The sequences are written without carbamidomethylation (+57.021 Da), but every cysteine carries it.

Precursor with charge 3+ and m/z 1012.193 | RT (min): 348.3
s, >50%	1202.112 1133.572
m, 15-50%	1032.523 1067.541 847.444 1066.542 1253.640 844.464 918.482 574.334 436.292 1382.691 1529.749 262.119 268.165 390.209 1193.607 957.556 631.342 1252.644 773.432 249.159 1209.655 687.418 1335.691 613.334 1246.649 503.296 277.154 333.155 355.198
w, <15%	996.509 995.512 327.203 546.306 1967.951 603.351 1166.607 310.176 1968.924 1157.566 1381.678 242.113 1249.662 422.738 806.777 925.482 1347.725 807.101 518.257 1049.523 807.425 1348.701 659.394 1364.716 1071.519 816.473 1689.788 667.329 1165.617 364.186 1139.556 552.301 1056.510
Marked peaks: 1202.112 (y21^2+); 1133.572 (y10); 1032.523 (y9); 847.444 (y7); 918.482 (y8); 574.334 (y5); 436.292 (int. PPIK); 268.165 (int. PGL); 390.209 (y3); 1193.607 (y21-17^2+); 631.342 (b6); 249.159 (a2); 687.418 (y6); 1335.691 (y24^2+); 613.334 (b6-18); 1246.649 (y11); 503.296 (y4); 277.154 (b2); 355.198 (int. SPGL); 1967.951 (y17); 603.351 (a6); 242.113 (int. SPG); 518.257 (b5); 364.186 (b3)
Call: LYSPGLPPIKPNYDMTLTNACIALSQR isolated at M+1
Probability: 90%
Modifications: only the fixed ones
Explained intensity: 51%
Cleavages seen: 14 of 26
From protein: Leukotriene A-4 hydrolase (LTA4H, P09960)
Residues: 449-475
Organism: Homo sapiens
Measured neutral mass: 3033.557 Da (M+1 peak)
Order not fixed by the main ion series: L1-Y2, P4-G5, P7-K10, P11-T16, S25-R27

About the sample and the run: The analysed material came from Homo sapiens. Recorded for this sample: material: cell lysate tryptic digest; method: 1D RP UHPLC-MS/MS, 600 min gradient. Fragmentation type: HCD.